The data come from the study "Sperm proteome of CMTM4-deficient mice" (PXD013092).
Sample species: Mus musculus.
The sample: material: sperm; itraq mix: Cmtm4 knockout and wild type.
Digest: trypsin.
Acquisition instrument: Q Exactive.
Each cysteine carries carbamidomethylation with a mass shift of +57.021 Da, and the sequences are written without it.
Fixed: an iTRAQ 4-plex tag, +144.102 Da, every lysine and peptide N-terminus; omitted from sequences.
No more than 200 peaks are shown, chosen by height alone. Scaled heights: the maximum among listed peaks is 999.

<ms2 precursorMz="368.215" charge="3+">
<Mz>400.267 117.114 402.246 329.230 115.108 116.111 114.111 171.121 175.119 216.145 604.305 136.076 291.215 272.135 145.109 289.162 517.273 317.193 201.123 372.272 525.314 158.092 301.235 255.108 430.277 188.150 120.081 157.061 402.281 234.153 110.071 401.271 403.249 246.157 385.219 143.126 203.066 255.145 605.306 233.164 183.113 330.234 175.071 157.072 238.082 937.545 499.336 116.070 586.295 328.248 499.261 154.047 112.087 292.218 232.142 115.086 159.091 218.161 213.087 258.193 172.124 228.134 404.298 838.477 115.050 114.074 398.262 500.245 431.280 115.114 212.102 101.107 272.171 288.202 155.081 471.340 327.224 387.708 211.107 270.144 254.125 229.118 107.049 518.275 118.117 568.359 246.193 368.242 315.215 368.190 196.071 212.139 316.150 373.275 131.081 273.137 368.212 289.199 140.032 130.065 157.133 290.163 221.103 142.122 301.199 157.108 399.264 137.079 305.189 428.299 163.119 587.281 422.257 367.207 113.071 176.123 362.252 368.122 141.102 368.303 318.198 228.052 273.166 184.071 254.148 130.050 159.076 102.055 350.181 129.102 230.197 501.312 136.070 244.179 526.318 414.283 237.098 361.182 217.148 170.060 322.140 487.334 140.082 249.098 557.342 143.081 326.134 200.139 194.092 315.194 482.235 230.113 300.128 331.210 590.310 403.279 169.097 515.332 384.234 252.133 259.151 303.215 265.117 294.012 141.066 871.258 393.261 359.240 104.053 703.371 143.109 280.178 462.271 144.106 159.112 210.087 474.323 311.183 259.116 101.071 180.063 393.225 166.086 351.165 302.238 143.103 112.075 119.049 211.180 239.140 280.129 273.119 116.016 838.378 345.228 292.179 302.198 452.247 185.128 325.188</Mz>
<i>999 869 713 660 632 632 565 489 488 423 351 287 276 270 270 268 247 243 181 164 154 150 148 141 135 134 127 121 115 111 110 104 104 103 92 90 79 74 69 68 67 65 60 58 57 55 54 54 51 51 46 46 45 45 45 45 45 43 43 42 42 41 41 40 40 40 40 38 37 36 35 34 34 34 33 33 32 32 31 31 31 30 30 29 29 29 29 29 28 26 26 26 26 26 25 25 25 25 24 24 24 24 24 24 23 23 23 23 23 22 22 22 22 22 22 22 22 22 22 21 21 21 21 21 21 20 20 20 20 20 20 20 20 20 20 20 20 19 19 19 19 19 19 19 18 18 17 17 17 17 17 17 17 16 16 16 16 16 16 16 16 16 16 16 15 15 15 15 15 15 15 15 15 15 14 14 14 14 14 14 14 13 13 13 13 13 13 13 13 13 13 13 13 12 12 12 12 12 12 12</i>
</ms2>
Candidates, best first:
- ALAVSDLNR: 99%
Modified residues: only the fixed ones
Chemical formula: C44[13C]3H83N14[15N]O15
Calculated monoisotopic mass: 1101.6264 Da
Matched intensity: 62%
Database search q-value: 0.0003
Precursor neutral mass: 1101.623 Da
Stretches of unproven order: none
Peak labels:
y_1 +R: 175.119
y_2 +N: 289.162
y_3 +L: 402.246
y_4 +D: 517.273
y_5 +S: 604.305
y_6 +V: 703.371
y_7++ +A: 387.708
b_1 +A: 216.145
b_2 +L: 329.230
b_3 +A: 400.267
b_4 +V: 499.336
y_1-H2O: 157.108
y_1-NH3: 158.092
y_2-NH3: 272.135
y_3-H2O: 384.234
y_3-NH3: 385.219
y_4-H2O: 499.261
y_4-NH3: 500.245
y_5-H2O: 586.295
y_5-NH3: 587.281
b_5-H2O: 568.359
a_1: 188.150
a_2: 301.235
a_3: 372.272
a_4: 471.340
internal LA-CO: 157.133
internal SD-CO: 175.071
internal LA: 185.128
internal LN-CO: 200.139
internal DL-CO: 201.123
internal SD: 203.066
internal LN: 228.134
internal DL: 229.118
internal SDL: 316.150
imm(R-NH3): 112.087
intact tag: 145.109
tag reporter: 114.111
tag reporter: 115.108
tag reporter: 115.114
tag reporter: 116.111
tag reporter: 117.114
tag reporter 13C: 118.117
y_1 13C: 176.123
b_1 13C: 217.148
y_2-NH3 13C: 273.137
y_2 13C: 290.163
a_2 13C: 302.238
b_2 13C: 330.234
a_3 13C: 373.275
b_3 13C: 401.271
y_3 13C: 403.249
y_4 13C: 518.275
y_5 13C: 605.306